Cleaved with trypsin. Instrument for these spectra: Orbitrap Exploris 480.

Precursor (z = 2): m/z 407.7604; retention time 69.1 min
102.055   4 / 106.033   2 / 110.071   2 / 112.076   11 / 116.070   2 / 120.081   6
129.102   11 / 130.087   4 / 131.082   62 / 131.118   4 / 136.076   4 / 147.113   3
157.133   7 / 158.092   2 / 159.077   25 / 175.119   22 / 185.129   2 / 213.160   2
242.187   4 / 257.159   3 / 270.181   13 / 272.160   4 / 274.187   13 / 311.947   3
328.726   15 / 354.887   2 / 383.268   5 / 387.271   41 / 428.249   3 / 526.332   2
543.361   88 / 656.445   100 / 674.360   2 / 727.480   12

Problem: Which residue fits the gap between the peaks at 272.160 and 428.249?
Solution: gap=156.089; residue=lysine (K) with formylation; residue mass=156.090

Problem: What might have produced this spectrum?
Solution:
  SALK(+27.99)LVR, highly likely, 90%

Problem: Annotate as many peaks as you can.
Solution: 175.119 = y1; 274.187 = y2; 387.271 = y3; 543.361 = y4; 656.445 = y5; 328.726 = y5²⁺; 727.480 = y6; 159.077 = b2; 272.160 = b3; 428.249 = b4; 158.092 = y1-NH3; 257.159 = y2-NH3; 526.332 = y4-NH3; 131.082 = a2; 157.133 = int(AL-CO); 185.129 = int(AL); 213.160 = int(LV); 242.187 = int(LK(+27.99)-CO); 270.181 = int(LK(+27.99)); 383.268 = int(LK(+27.99)L)

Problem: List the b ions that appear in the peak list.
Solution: b2, b3 and b4.

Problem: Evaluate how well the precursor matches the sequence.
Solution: The error is -1.2 ppm, given a calculated m/z of 407.7609.

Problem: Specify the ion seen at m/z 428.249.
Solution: Assignment for m/z 428.249: b4, i.e. the first 4 residues (SALK), charge 1+.